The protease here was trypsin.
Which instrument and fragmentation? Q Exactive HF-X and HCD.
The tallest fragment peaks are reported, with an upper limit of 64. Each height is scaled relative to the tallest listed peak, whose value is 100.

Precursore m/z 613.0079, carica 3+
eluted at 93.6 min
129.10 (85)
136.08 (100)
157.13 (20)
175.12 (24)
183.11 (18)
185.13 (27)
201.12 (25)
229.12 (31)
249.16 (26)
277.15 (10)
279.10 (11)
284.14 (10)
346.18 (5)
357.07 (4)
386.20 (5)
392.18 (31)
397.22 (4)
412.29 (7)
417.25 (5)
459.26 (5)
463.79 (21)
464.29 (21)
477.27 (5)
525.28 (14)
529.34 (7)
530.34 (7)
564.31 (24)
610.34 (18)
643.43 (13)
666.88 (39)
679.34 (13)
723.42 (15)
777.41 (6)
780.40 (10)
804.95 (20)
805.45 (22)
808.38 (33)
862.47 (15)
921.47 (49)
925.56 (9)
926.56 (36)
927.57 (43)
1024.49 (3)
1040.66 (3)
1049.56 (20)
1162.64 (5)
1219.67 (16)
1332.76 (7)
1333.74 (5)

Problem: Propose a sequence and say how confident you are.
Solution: LDYILGLKIEDFLER (prob. 0.99)

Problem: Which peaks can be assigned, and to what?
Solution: 136.08 = imm Y, 175.12 = y1, 201.12 = a2, 229.12 = b2, 249.16 = int YI-CO, 277.15 = int YI, 279.10 = int DY, 392.18 = b3, 412.29 = int LGLK, 525.28 = y8++, 564.31 = y4, 610.34 = y10++, 666.88 = y11++, 679.34 = y5, 723.42 = y12++, 804.95 = y13++, 805.45 = y13++ 13C, 808.38 = y6, 862.47 = y14++, 921.47 = y7, 1049.56 = y8, 1162.64 = y9, 1219.67 = y10, 1332.76 = y11